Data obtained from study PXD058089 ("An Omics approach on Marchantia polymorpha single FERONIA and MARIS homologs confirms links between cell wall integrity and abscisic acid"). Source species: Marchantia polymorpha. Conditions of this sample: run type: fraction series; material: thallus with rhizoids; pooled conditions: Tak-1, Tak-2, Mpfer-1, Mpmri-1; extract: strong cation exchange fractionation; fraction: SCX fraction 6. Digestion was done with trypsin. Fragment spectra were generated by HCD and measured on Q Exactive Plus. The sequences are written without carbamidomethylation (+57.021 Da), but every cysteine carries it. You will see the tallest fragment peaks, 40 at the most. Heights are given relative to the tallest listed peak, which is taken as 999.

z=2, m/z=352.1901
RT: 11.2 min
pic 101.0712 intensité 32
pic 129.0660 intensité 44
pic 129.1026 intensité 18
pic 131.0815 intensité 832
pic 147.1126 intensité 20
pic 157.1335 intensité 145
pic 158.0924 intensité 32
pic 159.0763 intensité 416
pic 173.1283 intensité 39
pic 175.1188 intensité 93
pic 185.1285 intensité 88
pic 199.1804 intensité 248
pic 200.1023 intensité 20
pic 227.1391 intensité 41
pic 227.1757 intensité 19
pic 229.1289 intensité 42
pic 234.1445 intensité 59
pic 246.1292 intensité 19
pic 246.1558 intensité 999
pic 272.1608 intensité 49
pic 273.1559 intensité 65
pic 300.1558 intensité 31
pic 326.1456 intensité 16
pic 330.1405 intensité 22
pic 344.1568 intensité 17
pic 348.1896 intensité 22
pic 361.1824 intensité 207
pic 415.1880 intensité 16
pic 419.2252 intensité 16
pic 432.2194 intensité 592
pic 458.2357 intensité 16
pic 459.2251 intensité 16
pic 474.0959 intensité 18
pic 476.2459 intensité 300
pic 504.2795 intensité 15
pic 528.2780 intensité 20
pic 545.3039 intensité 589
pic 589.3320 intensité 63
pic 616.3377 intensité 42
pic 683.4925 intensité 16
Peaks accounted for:
175.12  y1 +R
246.16  y2 +A
361.18  y3 +D
432.22  y4 +A
545.30  y5 +L
273.16  y5^2
616.34  y6 +A
159.08  b2 +SA
272.16  b3 +L
158.09  y1-NH3
229.13  y2-NH3
344.16  y3-NH3
528.28  y5-NH3
131.08  a2
157.13  int(AL-CO)
185.13  int(AL)
300.16  int(LAD)
Sequence: SALADAR (firm, 99%)
Modifications: none; Monoisotopic mass: 702.3661 Da; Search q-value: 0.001; Source protein: STI1 domain-containing protein (AXG93_2953s1090, A0A176WLB3); Residues: 248-254; Protein's organism: Marchantia polymorpha
Likely also present: LIGANSK [z=2] - y1 147.11, b2 227.18, y2 234.14, y3 348.19, y4 419.23, y5 476.25, y6 589.33